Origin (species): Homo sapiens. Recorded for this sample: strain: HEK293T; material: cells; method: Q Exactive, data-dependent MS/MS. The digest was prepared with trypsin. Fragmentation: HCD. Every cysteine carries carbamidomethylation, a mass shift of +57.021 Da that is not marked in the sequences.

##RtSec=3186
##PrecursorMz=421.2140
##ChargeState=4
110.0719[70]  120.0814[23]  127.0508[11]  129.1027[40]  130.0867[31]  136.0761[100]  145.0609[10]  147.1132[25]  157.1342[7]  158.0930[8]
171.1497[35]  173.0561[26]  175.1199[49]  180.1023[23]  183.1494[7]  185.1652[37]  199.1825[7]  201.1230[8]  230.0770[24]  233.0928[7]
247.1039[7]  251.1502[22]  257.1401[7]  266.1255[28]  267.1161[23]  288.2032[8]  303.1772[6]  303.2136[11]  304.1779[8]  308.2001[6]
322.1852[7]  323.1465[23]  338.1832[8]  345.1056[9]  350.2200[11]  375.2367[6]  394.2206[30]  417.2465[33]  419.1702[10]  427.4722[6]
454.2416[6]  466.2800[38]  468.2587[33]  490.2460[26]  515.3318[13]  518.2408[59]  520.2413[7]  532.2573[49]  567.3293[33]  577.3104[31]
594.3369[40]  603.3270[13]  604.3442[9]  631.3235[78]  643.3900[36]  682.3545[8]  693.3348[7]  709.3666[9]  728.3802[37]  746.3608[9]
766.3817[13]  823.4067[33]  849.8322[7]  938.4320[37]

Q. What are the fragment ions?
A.
* 136.08 = imm(Y)
* 631.32 = b5
* 518.24 = internal-M(ox)RDV
* 532.26 = b4
* 129.10 = y1-18
* 594.34 = y4
* 466.28 = y3
* 938.43 = y8
* 468.26 = b4-64
* 823.41 = y7
* 567.33 = b5-64
* 577.31 = y4-17
* 130.09 = y1-17
* 147.11 = y1
* 230.08 = internal-DGG
* 603.33 = a5
* 766.38 = y6
* 303.21 = y2
* 419.17 = internal-M(ox)RD
* 345.11 = internal-DGGD
* 709.37 = y5

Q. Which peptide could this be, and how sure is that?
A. IM(ox)RDVIDGGDQYRK - 99%

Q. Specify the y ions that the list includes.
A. y1, y2, y3, y4, y5, y6, y7 and y8.

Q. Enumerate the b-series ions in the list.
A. b4 and b5.

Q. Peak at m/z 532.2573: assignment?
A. m/z: 532.2573 | Ion: b4 | Description: the first 4 residues (IMRD), charge 1+

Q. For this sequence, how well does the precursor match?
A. The theoretical m/z is 421.2136, which gives an error of +0.9 ppm.